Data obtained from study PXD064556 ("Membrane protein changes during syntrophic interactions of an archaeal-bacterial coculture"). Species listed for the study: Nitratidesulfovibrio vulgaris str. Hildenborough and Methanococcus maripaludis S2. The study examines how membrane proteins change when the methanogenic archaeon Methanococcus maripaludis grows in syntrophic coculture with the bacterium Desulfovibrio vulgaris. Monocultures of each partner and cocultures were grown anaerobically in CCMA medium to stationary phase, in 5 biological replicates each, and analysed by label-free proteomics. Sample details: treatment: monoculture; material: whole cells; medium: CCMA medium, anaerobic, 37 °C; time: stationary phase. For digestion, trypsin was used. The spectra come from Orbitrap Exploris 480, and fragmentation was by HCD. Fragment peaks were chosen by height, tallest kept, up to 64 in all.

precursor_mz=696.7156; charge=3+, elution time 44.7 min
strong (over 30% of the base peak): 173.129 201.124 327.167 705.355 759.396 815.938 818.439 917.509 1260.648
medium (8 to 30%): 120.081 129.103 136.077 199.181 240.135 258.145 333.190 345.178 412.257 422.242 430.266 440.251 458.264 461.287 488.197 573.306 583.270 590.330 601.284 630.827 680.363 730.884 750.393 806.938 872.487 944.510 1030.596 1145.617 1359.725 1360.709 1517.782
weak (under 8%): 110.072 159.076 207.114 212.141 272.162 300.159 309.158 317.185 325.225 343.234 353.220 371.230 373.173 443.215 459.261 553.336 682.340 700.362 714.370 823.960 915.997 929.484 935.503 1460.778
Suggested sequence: SLGSIIGTVDDIVIDEKTGR
How sure: near certain
Next best: none
Formula: C89H154N24O33 | Theoretical neutral mass: 2087.1110 Da | Mass error: +6.7 ppm | Intensity explained: 84% | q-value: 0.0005 | Protein: PRC-barrel domain-containing protein (MMP0916, Q6LYS2) | Measured neutral mass: 2087.125 Da | Specificity: one end was not made by the enzyme | Residues the ladder does not order: S1-L2, T18-R20
What each peak is:
| m/z | ion |
|---|---|
| 159.076 | int GT |
| 173.129 | a(2) |
| 201.124 | b(2) |
| 240.135 | b(3)-H2O |
| 258.145 | b(3) |
| 272.162 | int IGT |
| 317.185 | a(4) |
| 327.167 | b(4)-H2O |
| 333.190 | y(3) |
| 345.178 | b(4) |
| 371.230 | int LGSI |
| 373.173 | int DEK |
| 430.266 | a(5) |
| 440.251 | b(5)-H2O |
| 443.215 | int VDDI |
| 458.264 | b(5) |
| 459.261 | y(8)(2+) |
| 461.287 | y(4) |
| 553.336 | b(6)-H2O |
| 573.306 | y(10)(2+) |
| 590.330 | y(5) |
| 630.827 | y(11)(2+) |
| 680.363 | y(12)(2+) |
| 705.355 | y(6) |
| 730.884 | y(13)(2+) |
| 750.393 | y(14)-H2O(2+) |
| 759.396 | y(14)(2+) |
| 806.938 | y(15)-H2O(2+) |
| 815.938 | y(15)(2+) |
| 818.439 | y(7) |
| 872.487 | y(16)(2+) |
| 915.997 | y(17)(2+) |
| 917.509 | y(8) |
| 935.503 | y(18)-H2O(2+) |
| 944.510 | y(18)(2+) |
| 1030.596 | y(9) |
| 1145.617 | y(10) |
| 1260.648 | y(11) |
| 1359.725 | y(12) |
| 1460.778 | y(13) |
| 1517.782 | y(14) |